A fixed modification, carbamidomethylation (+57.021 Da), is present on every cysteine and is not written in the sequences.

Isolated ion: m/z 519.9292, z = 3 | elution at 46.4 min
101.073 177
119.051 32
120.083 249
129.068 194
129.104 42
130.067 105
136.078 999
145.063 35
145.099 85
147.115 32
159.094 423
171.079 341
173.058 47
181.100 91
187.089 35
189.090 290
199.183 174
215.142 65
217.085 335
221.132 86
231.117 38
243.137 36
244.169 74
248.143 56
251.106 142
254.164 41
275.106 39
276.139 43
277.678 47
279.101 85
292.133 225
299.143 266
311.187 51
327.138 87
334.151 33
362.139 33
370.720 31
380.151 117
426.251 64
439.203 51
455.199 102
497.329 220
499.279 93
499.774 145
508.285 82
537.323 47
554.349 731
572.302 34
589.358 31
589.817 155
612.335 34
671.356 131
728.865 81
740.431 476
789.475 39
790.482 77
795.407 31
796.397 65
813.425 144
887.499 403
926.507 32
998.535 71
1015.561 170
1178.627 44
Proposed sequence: TDYYQFWGPRPK
Assignment confidence: 99%
Chemical formula: C75H100N18O19
Calculated mass: 1556.7412 Da
Explained intensity: 76%
Cleavages seen: 10 of 11
Measured neutral mass: 1556.766 Da
Assignments: immonium Q = 101.073; immonium F = 120.083; y1-H2O = 129.104; immonium Y = 136.078; y1 = 147.115; immonium W = 159.094; a2 = 189.090; b2 = 217.085; y2 = 244.169; internal QF-CO = 248.143; internal DY-CO = 251.106; internal PR = 254.164; internal QF = 276.139; y5 2+ = 277.678; internal DY = 279.101; internal YQ = 292.133; internal YY-CO = 299.143; internal GPR = 311.187; internal YY = 327.138; b3-H2O = 362.139; y6 2+ = 370.720; b3 = 380.151; internal YQF = 439.203; internal YYQ = 455.199; y4 = 497.329; y8-NH3 2+ = 499.774; y8 2+ = 508.285; y5-NH3 = 537.323; y5 = 554.349; y9 2+ = 589.817; y10 2+ = 671.356; y11 2+ = 728.865; y6 = 740.431; y7 = 887.499; y8-NH3 = 998.535; y8 = 1015.561; y9 = 1178.627

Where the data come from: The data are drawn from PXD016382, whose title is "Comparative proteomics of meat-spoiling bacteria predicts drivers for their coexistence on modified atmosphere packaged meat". Conditions of this sample: material: bacterial cells; medium: meat simulation medium; time: exponential growth phase. Proteins were proteolysed with trypsin. Setup: Q Exactive HF-X, HCD.